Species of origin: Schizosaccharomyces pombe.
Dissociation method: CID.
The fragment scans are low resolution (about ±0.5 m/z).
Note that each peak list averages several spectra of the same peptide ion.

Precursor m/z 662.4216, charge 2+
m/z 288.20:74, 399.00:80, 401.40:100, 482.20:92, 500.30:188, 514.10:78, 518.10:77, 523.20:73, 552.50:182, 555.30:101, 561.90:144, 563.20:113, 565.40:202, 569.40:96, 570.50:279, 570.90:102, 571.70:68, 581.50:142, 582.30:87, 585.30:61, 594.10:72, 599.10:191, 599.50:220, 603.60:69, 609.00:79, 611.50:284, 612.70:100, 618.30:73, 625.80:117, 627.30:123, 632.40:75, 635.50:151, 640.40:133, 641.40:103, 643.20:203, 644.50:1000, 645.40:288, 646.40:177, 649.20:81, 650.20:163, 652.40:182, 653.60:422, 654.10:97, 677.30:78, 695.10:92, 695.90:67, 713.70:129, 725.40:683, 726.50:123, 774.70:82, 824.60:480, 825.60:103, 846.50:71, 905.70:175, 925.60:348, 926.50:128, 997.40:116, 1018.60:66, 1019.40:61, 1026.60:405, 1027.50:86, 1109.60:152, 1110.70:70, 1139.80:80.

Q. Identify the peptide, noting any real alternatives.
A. LALTTVNPLLLR - confident, 99%

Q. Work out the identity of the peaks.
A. 288.20 is y2, 401.40 is y3, 611.50 is y5, 725.40 is y6, 824.60 is y7, 925.60 is y8, 1026.60 is y9, 1139.80 is y10, 570.50 is y10^2+, 500.30 is b5, 599.50 is b6, 482.20 is b5-H2O, 581.50 is b6-H2O, 905.70 is b9-H2O, 1018.60 is b10-H2O, 653.60 is p-H2O^2+, 726.50 is y6 13C, 825.60 is y7 13C, 926.50 is y8 13C, 1027.50 is y9 13C

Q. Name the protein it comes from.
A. Protein peg1 (peg1, O42874), residues 52 to 63.

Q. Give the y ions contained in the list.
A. y2, y3, y5, y6, y7, y8, y9 and y10.